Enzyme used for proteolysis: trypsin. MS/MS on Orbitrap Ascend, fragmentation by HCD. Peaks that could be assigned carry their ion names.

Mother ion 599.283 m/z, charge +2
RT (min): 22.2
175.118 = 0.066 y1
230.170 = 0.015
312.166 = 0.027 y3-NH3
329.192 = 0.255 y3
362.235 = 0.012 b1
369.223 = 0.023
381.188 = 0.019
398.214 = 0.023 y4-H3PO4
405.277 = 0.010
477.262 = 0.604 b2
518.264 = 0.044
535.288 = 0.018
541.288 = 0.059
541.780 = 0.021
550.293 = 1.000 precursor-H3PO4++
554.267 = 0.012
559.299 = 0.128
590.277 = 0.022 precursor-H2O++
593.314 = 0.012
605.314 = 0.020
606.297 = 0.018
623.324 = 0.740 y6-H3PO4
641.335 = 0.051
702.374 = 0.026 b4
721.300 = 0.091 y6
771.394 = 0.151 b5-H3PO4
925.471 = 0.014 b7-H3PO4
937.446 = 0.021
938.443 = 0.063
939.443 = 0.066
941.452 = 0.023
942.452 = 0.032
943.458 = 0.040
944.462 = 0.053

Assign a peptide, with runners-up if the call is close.
(+304.21)-GDPQS(+79.97)PGR
Estimated confidence: 0.99

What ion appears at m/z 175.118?
The peak at m/z 175.118 is assigned to y1, which represents the last residue (R), charge 1+.

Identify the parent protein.
NHS-like protein 1 (NHSL1, Q5SYE7), residues 466 to 473.

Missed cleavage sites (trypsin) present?
Zero.

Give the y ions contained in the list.
y1, y3 and y6.